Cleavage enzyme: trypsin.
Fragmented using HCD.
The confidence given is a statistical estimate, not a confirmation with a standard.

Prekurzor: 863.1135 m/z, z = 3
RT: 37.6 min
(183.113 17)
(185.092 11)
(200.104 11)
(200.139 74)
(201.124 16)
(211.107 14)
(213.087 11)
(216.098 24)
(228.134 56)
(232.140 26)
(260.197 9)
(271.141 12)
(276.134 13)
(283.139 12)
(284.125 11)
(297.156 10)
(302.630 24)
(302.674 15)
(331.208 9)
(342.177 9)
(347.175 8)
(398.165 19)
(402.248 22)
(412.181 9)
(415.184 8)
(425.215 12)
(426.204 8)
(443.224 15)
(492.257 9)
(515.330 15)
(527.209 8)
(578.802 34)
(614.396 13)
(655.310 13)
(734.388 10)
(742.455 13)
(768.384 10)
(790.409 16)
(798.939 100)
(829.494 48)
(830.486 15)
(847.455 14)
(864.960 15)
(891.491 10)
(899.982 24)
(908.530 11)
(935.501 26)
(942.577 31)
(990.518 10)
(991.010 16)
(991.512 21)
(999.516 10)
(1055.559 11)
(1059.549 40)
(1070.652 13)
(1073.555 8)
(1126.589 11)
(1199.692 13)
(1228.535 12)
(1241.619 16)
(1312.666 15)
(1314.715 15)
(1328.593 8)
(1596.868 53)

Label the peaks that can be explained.
y2 (232.140), y3 (331.208), y4 (402.248), y5 (515.330), y6 (614.396), y7 (742.455), y8 (829.494), y9 (942.577), y10 (1070.652), y11 (1199.692), y12 (1314.715), y15 (1596.868), y15++ (798.939), y17++ (899.982), y18++ (935.501), y19++ (999.516), b2 (228.134), b3 (342.177), b4 (443.224), y19-H2O++ (990.518), y19-NH3++ (991.010), b2-NH3 (211.107), b4-H2O (425.215), b4-NH3 (426.204), a2 (200.139), internal-IS-H2O (183.113), internal-QA (200.104), internal-IS (201.124), internal-NT (216.098), internal-QAA (271.141), internal-FQ (276.134), internal-PAN (283.139), internal-PAND (398.165), internal-PANDE (527.209), y19-NH3++ 13C (991.512)

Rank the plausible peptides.
NLNTFQAAMPANDEKISQVIAVGR, high, 99%

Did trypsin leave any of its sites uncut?
1 left uncut: after K15.

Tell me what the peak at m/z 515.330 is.
The annotation at m/z 515.330 is y5, which stands for the last 5 residues (IAVGR), charge 1+.

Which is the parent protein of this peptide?
Spectrin beta chain (EmuJ_000849000, A0A068YF82), residues 1201 to 1224.